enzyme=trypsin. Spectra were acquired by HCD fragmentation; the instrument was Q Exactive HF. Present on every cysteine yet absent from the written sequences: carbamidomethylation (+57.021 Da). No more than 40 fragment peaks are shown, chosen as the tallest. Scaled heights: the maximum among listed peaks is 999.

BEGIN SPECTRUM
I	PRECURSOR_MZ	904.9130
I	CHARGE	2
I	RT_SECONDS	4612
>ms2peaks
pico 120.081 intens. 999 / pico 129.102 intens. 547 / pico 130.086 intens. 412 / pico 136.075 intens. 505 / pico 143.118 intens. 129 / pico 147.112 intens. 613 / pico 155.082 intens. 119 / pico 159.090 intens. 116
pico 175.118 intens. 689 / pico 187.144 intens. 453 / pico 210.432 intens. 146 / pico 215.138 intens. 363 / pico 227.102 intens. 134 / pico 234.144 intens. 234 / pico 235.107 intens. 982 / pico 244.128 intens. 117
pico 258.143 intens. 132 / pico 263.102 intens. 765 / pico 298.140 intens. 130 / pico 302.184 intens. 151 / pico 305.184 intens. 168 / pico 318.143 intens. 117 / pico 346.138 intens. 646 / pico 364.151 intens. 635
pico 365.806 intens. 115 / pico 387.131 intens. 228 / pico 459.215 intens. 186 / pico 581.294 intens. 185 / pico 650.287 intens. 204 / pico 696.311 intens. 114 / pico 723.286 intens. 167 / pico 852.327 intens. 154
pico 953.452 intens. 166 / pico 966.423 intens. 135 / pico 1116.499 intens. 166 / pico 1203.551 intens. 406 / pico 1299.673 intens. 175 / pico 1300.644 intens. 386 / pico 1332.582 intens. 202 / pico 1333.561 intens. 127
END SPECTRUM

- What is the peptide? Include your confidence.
  DFTLESYEKDFEASK
How sure: 99%

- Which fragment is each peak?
  147.112 is y1; 234.144 is y2; 305.184 is y3; 581.294 is y5; 696.311 is y6; 953.452 is y8; 1116.499 is y9; 1203.551 is y10; 1332.582 is y11; 263.102 is b2; 364.151 is b3; 129.102 is y1-H2O; 130.086 is y1-NH3; 346.138 is b3-H2O; 459.215 is b4-H2O; 235.107 is a2; 187.144 is TL-CO internal; 215.138 is TL internal; 244.128 is KD internal; 258.143 is EK internal; 120.081 is imm F; 136.075 is imm Y

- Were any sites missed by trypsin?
  1 missed, following K9.

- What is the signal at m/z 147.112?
  Assignment for m/z 147.112: y1, i.e. the last residue (K), charge 1+.

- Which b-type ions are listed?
  b2 and b3.